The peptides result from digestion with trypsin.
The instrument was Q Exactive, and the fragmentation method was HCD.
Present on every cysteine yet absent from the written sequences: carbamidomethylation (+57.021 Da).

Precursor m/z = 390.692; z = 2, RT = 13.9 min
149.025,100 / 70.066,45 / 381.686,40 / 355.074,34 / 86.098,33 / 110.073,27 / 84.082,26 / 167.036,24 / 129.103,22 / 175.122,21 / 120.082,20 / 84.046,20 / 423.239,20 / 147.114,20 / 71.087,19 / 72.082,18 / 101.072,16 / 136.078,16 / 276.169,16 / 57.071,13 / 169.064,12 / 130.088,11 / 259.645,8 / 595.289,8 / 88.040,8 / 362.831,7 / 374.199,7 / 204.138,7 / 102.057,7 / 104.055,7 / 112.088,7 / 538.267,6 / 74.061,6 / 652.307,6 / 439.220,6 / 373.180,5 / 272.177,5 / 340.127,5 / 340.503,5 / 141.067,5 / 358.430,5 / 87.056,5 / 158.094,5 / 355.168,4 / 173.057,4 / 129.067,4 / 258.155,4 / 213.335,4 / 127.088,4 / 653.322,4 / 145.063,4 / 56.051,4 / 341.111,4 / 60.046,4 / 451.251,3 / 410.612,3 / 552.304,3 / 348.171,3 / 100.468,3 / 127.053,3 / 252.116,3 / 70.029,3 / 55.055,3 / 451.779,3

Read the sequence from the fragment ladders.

The precursor ion (m/z 390.692, charge 2+) has a neutral mass of 779.369 Da.

y ions in order from the C-terminus, measured from water plus a proton (19.018):
y1 175.122: +156.104 = R
y2 276.169: +101.047 = T
y3 423.239: +147.070 = F
y4 538.267: +115.028 = D
y5 595.289: +57.022 = G
y6 652.307: +57.018 = G
Beyond the last y ion, up to the whole peptide (MH+): 128.07 = Q

The spectrum matches QGGDFTR, whose calculated mass is 779.356 Da.

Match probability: 0.99
Fragment annotation: imm. T 74.061, imm. Q-17 84.046, imm. D 88.040, a1 101.072, imm. R-17 112.088, imm. F 120.082, a2 158.094, b2-17 169.064, y1 175.122, y2-18 258.155, y2 276.169, b4-18 340.127, b4-17 341.111, precursor-18(2+) 381.686, y3 423.239, y4 538.267, y5 595.289, y6 652.307